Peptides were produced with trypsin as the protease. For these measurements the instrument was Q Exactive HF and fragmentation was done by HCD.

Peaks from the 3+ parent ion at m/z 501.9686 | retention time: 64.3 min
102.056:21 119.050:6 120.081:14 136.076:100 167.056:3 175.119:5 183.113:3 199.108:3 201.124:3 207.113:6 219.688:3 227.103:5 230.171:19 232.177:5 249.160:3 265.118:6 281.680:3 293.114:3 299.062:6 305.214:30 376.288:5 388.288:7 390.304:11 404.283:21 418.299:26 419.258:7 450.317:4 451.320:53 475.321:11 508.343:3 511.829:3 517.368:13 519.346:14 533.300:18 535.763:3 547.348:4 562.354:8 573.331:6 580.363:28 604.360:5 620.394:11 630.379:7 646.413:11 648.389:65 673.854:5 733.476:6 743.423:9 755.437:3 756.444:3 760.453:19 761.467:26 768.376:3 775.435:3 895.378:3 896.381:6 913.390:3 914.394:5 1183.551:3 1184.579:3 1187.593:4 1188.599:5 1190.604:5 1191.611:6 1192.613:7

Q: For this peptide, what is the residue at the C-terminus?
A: Residue: lysine (K).

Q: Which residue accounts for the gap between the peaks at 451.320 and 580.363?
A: Observed difference: 129.043. Matching residue: glutamate (E). Residue mass: 129.043.

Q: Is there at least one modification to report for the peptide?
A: Yes. Mods: a TMTpro tag on the N-terminus and a TMTpro tag on K7.

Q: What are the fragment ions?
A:
| m/z | ion |
|---|---|
| 451.32 | y1 +K(tmtpro) |
| 580.36 | y2 +E |
| 743.42 | y3 +Y |
| 418.30 | b1 +(tmtpro)-L |
| 519.35 | b2 +T |
| 648.39 | b3 +E |
| 761.47 | b4 +L |
| 562.35 | y2-H2O |
| 281.68 | y2-H2O 2+ |
| 630.38 | b3-H2O |
| 390.30 | a1 |
| 620.39 | a3 |
| 733.48 | a4 |
| 265.12 | int YE-CO |
| 293.11 | int YE |
| 102.06 | imm. E |
| 136.08 | imm. Y |
| 305.21 | tag ion |

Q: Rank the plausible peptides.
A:
* (tmtpro)-LTELYEK(tmtpro) | high

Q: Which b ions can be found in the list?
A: b1, b2, b3 and b4.

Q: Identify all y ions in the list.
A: y1, y2 and y3.